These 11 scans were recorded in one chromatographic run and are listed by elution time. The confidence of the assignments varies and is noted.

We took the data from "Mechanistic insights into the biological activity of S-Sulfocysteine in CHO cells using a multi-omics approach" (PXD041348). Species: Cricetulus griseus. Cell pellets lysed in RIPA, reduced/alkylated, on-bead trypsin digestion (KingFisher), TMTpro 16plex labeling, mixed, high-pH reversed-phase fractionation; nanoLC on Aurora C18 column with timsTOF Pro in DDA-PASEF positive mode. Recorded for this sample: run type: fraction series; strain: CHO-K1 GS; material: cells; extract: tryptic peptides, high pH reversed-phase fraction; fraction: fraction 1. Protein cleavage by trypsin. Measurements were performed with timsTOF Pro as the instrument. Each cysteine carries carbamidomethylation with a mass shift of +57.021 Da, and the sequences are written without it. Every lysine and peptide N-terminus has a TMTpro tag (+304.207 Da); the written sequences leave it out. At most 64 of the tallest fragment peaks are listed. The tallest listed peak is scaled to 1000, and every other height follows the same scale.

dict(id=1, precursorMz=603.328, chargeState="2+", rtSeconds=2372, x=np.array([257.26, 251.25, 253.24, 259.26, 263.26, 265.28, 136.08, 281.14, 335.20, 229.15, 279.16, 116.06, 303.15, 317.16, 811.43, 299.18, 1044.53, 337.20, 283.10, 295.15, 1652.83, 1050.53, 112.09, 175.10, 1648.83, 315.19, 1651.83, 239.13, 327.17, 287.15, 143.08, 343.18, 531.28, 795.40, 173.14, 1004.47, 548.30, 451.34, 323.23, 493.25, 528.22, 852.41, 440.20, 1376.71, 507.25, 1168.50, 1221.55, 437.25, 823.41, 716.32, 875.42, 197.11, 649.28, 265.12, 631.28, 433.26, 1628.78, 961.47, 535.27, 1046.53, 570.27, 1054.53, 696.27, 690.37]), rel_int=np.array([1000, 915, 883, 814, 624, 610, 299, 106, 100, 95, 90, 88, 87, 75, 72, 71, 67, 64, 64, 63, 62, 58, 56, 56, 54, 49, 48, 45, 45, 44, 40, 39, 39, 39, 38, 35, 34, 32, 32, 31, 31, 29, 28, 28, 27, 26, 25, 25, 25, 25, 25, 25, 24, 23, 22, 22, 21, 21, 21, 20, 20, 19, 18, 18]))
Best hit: none found

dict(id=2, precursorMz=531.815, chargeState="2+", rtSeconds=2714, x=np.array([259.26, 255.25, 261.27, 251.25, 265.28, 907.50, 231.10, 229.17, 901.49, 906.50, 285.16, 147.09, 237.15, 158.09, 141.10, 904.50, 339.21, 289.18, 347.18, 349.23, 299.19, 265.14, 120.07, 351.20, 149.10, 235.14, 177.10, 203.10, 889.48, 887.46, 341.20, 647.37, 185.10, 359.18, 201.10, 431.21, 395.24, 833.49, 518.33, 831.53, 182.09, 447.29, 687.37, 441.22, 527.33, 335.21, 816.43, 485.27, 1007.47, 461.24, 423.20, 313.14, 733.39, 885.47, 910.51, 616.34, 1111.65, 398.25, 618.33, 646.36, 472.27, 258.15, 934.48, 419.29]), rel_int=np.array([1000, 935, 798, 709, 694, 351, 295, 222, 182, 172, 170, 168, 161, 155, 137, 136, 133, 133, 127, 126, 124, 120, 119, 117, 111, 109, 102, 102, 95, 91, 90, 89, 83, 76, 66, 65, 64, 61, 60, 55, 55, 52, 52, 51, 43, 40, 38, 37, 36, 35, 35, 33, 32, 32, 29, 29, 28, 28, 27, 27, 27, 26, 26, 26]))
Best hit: AAAEQLR
Reliability: 55%
Close rivals: anything else - 45%
Ions assigned:
- y1-NH3, 158.09
- y3-H2O, 398.25
- a2, 419.29
- b2, 447.29
- b3, 518.33
- y5, 616.34
- b4, 647.37
- y6, 687.37

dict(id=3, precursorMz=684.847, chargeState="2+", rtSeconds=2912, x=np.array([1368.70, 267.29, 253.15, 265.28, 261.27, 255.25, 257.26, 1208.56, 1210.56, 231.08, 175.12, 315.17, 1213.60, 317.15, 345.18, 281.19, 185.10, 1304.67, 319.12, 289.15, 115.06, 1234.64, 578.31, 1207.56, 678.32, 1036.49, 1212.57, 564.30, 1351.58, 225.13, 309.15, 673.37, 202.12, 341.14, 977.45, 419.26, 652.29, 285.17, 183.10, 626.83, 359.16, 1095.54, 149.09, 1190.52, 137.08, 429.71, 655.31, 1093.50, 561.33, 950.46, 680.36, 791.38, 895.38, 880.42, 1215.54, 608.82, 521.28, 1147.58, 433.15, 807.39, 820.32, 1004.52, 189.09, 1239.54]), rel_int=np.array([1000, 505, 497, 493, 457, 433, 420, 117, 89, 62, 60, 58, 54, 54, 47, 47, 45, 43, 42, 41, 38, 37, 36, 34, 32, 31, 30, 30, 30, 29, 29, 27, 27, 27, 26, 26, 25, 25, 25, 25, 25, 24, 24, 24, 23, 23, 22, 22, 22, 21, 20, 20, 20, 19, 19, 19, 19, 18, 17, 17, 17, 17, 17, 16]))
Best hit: none found

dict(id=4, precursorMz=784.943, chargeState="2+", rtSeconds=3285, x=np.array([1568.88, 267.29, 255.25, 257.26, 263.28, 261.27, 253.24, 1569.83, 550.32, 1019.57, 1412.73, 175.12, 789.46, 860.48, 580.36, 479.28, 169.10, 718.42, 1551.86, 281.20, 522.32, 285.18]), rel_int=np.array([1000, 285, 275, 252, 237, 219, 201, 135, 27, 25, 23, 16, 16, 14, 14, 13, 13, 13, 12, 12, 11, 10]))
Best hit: unassigned

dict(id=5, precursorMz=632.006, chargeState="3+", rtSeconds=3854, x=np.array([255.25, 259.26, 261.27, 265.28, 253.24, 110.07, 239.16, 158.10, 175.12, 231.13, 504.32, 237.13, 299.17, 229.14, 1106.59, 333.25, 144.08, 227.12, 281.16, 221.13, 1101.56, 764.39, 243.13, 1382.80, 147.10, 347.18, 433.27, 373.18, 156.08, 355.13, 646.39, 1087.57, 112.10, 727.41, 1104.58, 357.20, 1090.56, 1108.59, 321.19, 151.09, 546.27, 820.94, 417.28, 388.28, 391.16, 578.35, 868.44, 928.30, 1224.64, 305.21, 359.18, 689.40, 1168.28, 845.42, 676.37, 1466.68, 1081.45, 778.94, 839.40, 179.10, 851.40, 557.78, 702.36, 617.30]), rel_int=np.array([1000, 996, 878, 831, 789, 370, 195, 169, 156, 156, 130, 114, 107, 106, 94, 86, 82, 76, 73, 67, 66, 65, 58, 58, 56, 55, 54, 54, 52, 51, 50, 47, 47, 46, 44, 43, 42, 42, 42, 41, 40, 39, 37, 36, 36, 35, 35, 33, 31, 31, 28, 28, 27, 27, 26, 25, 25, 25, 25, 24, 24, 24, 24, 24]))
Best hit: QAMEEGKAEGHV
Reliability: 35%
Close rivals: anything else - 65%
Ions assigned:
- immonium H, 110.07
- y2-H2O, 237.13
- cleaved tag, 305.21
- b1, 433.27
- b2, 504.32
- b8++, 727.41
- b4, 764.39

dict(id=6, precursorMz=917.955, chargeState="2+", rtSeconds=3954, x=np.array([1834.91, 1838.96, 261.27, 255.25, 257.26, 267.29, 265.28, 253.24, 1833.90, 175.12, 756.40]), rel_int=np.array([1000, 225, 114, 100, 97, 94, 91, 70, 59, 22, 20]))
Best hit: GGSEGCNIPQNIER
Reliability: 60%
Close rivals: anything else - 40%
Ions assigned:
- y1, 175.12
- y6, 756.40
- parent, 1834.91

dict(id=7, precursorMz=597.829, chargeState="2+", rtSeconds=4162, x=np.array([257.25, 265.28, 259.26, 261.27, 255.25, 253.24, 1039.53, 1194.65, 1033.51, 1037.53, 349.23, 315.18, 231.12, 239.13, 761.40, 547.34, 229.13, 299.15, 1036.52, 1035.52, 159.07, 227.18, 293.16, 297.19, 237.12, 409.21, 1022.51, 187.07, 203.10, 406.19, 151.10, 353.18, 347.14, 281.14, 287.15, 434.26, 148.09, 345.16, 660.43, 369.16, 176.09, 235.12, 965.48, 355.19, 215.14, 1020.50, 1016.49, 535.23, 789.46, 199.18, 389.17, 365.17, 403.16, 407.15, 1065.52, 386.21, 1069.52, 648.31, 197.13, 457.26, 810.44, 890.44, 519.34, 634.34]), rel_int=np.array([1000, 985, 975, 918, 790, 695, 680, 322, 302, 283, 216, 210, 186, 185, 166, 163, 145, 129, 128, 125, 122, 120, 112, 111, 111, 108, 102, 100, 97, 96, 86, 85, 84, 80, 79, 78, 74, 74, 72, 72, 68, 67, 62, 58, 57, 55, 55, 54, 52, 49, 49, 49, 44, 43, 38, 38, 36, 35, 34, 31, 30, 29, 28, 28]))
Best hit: ELIECAR
Reliability: 55%
Close rivals: anything else - 45%
Ions assigned:
- y2-NH3, 229.13
- y3, 406.19
- b1, 434.26
- a2, 519.34
- y4, 535.23
- b2, 547.34
- y5, 648.31
- b3, 660.43
- y6, 761.40
- b4, 789.46
- parent, 1194.65

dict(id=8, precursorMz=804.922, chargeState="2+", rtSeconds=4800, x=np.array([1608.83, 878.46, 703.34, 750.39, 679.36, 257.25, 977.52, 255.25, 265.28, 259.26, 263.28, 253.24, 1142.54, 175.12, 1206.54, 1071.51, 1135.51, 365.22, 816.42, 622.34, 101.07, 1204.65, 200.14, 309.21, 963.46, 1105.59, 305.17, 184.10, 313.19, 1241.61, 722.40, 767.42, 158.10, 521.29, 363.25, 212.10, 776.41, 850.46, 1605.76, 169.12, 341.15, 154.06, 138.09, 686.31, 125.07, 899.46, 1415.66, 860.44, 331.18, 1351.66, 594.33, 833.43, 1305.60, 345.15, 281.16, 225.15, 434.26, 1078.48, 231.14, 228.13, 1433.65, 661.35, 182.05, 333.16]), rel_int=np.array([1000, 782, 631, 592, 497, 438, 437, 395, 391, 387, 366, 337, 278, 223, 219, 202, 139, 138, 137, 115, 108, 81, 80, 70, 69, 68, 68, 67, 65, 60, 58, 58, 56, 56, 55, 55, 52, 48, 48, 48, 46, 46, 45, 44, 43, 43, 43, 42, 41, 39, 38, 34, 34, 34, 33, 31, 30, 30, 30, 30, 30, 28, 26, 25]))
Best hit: unidentified

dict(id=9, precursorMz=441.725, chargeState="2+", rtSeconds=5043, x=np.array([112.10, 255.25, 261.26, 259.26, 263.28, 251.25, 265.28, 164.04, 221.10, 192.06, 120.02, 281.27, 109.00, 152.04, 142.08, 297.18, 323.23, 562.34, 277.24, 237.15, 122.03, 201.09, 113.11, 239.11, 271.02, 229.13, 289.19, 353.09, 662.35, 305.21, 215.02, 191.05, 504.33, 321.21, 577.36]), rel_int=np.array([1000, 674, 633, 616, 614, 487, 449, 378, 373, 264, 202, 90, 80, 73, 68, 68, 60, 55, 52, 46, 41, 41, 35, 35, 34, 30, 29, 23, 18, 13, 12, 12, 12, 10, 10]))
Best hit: no confident match

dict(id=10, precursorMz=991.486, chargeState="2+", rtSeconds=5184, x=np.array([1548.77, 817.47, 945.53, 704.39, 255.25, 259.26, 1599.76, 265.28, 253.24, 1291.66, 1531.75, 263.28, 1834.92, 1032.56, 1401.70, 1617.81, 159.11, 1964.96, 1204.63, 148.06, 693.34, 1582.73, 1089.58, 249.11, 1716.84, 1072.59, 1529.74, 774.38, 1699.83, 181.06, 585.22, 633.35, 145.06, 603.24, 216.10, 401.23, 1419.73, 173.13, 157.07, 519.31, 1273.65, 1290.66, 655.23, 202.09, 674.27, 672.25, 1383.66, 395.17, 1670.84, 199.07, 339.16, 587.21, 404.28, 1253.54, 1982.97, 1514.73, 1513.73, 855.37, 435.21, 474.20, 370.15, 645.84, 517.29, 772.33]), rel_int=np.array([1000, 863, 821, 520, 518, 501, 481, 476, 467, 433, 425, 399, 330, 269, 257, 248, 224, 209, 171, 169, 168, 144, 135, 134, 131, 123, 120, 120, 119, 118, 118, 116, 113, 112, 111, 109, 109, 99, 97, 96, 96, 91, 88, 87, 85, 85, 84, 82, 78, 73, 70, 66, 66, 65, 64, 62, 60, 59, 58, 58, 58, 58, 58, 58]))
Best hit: unidentified

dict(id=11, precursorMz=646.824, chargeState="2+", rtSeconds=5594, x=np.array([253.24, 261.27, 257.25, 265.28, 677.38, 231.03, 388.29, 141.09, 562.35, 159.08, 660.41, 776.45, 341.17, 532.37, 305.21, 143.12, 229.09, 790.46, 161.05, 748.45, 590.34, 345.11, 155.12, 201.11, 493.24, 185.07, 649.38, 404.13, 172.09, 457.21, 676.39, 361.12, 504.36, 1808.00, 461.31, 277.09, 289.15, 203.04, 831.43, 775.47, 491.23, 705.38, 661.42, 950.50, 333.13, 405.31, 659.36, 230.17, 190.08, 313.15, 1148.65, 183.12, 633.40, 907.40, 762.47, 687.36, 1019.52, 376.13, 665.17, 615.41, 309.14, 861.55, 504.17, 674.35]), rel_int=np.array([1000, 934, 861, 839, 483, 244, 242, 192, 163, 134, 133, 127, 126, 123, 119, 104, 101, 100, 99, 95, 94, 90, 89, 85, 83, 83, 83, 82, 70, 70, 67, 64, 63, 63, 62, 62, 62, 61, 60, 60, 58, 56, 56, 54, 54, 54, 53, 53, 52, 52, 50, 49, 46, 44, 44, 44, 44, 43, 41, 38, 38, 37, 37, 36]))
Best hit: unknown